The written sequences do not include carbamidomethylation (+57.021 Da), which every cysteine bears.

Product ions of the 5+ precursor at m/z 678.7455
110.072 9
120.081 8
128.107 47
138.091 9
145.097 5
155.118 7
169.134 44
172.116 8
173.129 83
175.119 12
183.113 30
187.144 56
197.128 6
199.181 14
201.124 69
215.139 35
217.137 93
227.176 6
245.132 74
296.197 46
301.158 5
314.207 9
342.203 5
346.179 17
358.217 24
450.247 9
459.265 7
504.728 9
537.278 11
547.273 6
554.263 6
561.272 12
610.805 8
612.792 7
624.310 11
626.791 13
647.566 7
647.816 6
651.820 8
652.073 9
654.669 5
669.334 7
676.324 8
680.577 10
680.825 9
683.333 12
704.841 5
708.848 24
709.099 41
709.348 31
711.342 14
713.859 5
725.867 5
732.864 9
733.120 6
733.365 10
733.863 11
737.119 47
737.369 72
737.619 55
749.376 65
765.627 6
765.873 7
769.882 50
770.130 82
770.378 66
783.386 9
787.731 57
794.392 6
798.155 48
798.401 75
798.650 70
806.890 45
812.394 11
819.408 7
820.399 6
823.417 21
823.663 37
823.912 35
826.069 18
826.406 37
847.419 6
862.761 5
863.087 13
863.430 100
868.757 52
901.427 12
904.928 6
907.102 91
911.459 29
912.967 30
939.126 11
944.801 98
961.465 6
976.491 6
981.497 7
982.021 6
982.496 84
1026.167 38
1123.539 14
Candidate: VTLMLLDQNN[+0.9840]REHVIDAFRPDVTSSSFQR
Conf.: very low
Could also be: VTLMLLDQ[+0.9840]NNREHVIDAFRPDVTSSSFQR, very low; VTLMLLDQN[+0.9840]NREHVIDAFRPDVTSSSFQR, very low
Protein: TNF receptor-associated factor 2 (TRAF2, Q12933)
Species: Homo sapiens
Measured neutral mass: 3388.691 Da
Matched peaks under the best match:
863.430	y15++
944.801	y24+++
217.137	int LM-CO
907.102	y23+++
982.496	b17++
173.129	a2+
245.132	int LM
201.124	b2+
749.376	y13++
187.144	int TL-CO
868.757	y22+++
296.197	b3-H2O+
806.890	y14++
1026.167	y26+++
826.406	y21+++ M+1
215.139	int TL
183.113	b2-H2O+
912.967	y16++
911.459	y8+
358.217	int LML
826.069	y21+++
346.179	int TLM
711.342	y6+
1123.539	y10+
199.181	int LL-CO
175.119	y1+
537.278	y4+
812.394	y7+
624.310	y5+
314.207	b3+
450.247	y3+
783.386	b13++
110.072	imm. H
120.081	imm. F
981.497	y17++
459.265	int TLML
197.128	int TL-H2O
227.176	int LL
713.859	y12++
654.669	y17+++
342.203	int LLD

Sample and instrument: Biological source: Homo sapiens. Digestion of the proteins employed trypsin. Fragmentation | HCD.